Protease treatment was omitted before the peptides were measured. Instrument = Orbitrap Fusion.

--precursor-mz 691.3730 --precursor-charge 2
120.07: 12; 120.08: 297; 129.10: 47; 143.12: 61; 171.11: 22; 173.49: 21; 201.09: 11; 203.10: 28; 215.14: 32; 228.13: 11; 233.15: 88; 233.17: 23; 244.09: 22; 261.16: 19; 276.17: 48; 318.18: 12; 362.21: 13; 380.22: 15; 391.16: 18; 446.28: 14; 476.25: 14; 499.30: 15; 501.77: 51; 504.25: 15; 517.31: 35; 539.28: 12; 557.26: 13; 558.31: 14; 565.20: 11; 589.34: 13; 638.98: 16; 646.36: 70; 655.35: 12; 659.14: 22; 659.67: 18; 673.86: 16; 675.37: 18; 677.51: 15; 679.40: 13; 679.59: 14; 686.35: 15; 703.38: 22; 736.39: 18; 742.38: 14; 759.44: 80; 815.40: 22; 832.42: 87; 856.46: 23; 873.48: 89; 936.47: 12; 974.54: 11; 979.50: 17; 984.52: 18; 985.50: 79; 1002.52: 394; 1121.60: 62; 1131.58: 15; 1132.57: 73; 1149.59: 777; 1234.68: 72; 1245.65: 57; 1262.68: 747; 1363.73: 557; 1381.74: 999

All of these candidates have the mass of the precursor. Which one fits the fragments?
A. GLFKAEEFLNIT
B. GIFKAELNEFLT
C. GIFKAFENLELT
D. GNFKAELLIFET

B
The matched b and y ions number 11 for A, 16 for B, 9 for C and 3 for D.

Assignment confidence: very strong
Assignments: y1+ 120.07, imm. F 120.08, a2+ 143.12, b2+ 171.11, int(AE) 201.09, y2-H2O+ 215.14, int(LN) 228.13, y2+ 233.15, int(IF-CO) 233.17, int(NE) 244.09, int(IF) 261.16, int(FK) 276.17, b3+ 318.18, y3-H2O+ 362.21, y3+ 380.22, int(NEF) 391.16, b4+ 446.28, int(FKAE) 476.25, b5-H2O+ 499.30, b9++ 501.77, int(LNEF) 504.25, b5+ 517.31, b6+ 646.36, y6+ 736.39, b7+ 759.44, b8-NH3+ 856.46, b8+ 873.48, y8+ 936.47, a9+ 974.54, b9-H2O+ 984.52, b9-NH3+ 985.50, b9+ 1002.52, a10+ 1121.60, b10-H2O+ 1131.58, b10-NH3+ 1132.57, b10+ 1149.59, a11+ 1234.68, b11-NH3+ 1245.65, b11+ 1262.68, prec+ 1381.74